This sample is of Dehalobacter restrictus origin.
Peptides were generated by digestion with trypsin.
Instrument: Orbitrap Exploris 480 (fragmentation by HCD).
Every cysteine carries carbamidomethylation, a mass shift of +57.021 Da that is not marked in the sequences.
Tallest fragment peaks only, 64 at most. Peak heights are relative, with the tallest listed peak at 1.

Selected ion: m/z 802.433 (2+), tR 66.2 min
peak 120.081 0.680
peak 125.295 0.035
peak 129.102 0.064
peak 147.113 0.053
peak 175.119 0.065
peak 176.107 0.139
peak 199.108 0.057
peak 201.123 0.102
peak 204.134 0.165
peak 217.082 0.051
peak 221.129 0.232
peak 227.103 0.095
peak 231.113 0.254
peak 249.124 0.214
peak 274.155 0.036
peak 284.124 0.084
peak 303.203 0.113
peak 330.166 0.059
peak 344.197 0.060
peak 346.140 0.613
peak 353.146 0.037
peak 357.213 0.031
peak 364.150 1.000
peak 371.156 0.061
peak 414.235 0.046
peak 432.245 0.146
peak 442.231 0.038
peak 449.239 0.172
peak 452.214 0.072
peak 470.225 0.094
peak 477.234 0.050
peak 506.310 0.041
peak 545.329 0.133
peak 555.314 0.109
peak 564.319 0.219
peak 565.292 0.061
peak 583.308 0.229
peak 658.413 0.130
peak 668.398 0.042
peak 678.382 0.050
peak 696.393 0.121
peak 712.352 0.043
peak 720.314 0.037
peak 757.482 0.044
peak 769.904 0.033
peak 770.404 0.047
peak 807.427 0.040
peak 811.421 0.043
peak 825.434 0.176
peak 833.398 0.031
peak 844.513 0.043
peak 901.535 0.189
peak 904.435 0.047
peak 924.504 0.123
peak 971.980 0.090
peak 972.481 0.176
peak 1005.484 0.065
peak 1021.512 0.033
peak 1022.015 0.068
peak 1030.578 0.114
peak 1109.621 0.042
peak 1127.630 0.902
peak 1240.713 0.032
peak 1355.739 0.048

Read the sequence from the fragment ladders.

Precursor m/z 802.433 at 2+ works out to 1602.851 Da neutral mass.

y ladder from the C-terminus, baseline water + proton = 19.018:
y1 147.113: +128.095 = K
y2 204.134: +57.021 = G
y3 303.203: +99.069 = V
y4 432.245: +129.042 = E
y5 545.329: +113.084 = L/I
y6 658.413: +113.084 = L/I
y7 757.482: +99.069 = V
y8 844.513: +87.031 = S
y9 901.535: +57.022 = G
y10 1030.578: +129.043 = E
y11 1127.630: +97.052 = P
y12 1240.713: +113.083 = L/I
y13 1355.739: +115.026 = D
Taking the last y ion from MH+ leaves 248.12 = possibly F + T

b ions in order from the N-terminus, measured from a proton (1.007):
b2 249.124: +248.117 = possibly F + T
b3 364.150: +115.026 = D
b4 477.234: +113.084 = L/I

Putting the steps together: (248.117 Da)DLPEGSVLLEVGK. This is not a full sequence. L stands for leucine or isoleucine, which have the same mass.

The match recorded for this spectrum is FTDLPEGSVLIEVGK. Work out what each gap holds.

248.117: FT, 248.116 by calculation
The whole peptide comes to 1602.850 Da, against 1602.851 measured.

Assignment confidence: 99%
Matched peaks:
y1	147.113
y2	204.134
y3	303.203
y4	432.245
y5	545.329
y6	658.413
y7	757.482
y8	844.513
y9	901.535
y10	1030.578
y11	1127.630
y11++	564.319
y12	1240.713
y13	1355.739
b2	249.124
b3	364.150
b4	477.234
y1-H2O	129.102
y4-H2O	414.235
y11-H2O	1109.621
y11-H2O++	555.314
b2-H2O	231.113
b3-H2O	346.140
a2	221.129
a4	449.239
int. PE-CO	199.108
int. TD	217.082
int. PE	227.103
int. PEG	284.124
int. TDL	330.166
int. GSVL	357.213
int. PEGS	371.156
int. PEGSV	470.225
int. PEGSVL	583.308
imm(F)	120.081